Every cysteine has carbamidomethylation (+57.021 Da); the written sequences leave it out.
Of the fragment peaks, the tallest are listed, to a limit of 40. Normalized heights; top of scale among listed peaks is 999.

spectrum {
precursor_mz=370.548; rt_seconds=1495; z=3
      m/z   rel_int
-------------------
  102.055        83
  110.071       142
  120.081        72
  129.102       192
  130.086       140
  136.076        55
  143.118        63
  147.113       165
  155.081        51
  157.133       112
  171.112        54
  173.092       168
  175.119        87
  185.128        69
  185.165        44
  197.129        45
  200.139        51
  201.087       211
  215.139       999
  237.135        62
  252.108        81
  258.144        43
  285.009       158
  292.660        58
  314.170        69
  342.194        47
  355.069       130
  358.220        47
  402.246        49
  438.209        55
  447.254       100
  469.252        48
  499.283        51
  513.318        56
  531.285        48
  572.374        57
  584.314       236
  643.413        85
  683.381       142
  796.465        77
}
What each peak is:
147.113 → y1+
447.254 → y4+
584.314 → y5+
292.660 → y5++
683.381 → y6+
342.194 → y6++
796.465 → y7+
185.128 → b2+
314.170 → b3+
129.102 → y1-H2O+
130.086 → y1-NH3+
157.133 → a2+
438.209 → int VHNS
102.055 → Imm-E
110.071 → Imm-H
Match: IAELVHNSVK, confident
Modified residues: none
Monoisotopic mass: 1108.6241 Da
Intensity explained: 37%
Bonds covered: 6 of 9
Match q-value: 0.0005

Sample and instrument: The peptides result from digestion with trypsin. Mass spectrometer used: Q Exactive.